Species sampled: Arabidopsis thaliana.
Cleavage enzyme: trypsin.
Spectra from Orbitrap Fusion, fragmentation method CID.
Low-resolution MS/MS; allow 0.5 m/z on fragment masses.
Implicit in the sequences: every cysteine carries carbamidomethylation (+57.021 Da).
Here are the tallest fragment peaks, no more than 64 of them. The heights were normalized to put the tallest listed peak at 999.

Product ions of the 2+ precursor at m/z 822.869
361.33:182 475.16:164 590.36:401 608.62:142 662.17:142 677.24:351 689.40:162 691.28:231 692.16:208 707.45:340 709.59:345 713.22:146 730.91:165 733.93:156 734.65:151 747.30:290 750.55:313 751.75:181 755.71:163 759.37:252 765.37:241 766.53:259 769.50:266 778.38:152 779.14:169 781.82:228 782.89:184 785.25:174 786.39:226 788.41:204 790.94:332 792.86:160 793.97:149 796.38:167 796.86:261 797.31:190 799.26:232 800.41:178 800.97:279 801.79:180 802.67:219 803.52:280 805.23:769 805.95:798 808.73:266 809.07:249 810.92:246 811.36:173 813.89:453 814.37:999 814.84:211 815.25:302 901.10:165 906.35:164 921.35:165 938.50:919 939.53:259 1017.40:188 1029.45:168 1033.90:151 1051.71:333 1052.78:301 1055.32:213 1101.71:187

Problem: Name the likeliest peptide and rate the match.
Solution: SGFSSQLNSFDNDAR
ID confidence: very strong, 99%

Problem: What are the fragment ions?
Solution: y3 or b4-H2O (361.33); y4 (475.16); y5 (590.36); b7-H2O (689.40); b7 (707.45); b8-H2O (803.52); prec-H2O^2+ (813.89); y8 (938.50); y8 isotope (939.53); y9 (1051.71)

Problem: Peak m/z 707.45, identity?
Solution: m/z 707.45: b7, the first 7 residues (SGFSSQL), charge 1+.